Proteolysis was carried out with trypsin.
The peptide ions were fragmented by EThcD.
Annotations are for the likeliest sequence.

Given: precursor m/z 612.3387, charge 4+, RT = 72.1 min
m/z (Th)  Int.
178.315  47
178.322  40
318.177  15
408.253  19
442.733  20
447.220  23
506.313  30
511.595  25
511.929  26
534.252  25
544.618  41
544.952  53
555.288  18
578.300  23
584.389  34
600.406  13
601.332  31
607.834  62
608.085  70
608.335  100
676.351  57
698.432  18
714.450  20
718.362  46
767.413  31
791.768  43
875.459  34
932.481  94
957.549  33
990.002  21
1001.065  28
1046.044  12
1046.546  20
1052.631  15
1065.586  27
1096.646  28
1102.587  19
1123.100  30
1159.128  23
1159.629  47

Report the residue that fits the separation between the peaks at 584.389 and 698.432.
The spacing comes out at 114.043. That corresponds to asparagine (N), residue mass 114.043.

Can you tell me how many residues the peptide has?
22 residues.

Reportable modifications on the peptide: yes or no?
No, none.

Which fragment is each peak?
600.406 y5
714.450 y6 +N
408.253 y7^2+ +T
506.313 y9^2+ +PV
584.389 z5
698.432 z6 +N
1096.646 z10
957.549 z17^2+
1001.065 z18^2+ +S
1065.586 z19^2+ +E
1123.100 z20^2+ +D
791.768 z21^3+ +K
718.362 b13^2+
511.595 b14^3+ +P
544.618 b15^3+ +V
578.300 b16^3+ +T
767.413 b21^3+
318.177 c3 +GKD
447.220 c4 +E
534.252 c5 +S
442.733 c8^2+ +RPP
555.288 c10^2+ +QP
676.351 c12^2+ +IE
875.459 c16^2+
932.481 c17^2+ +N
1046.044 c19^2+ +NI
1102.587 c20^2+ +I
1159.128 c21^2+ +L
607.834 p-H2O^4+
608.085 p-NH3^4+
511.929 b14^3+ isotope
544.952 b15^3+ isotope
608.335 p-NH3^4+ isotope
1046.546 c19^2+ isotope
1159.629 c21^2+ isotope

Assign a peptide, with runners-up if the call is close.
GKDESRPPQPIETPVTNNIILK - 0.99

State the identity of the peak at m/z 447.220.
m/z 447.220 = c4; the first 4 residues (GKDE), charge 1+.

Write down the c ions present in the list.
c3, c4, c5, c8, c10, c12, c16, c17, c19, c20 and c21.

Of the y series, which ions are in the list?
y5, y6, y7 and y9.

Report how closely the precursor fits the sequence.
The expected m/z is 612.3380, making the error +1.2 ppm.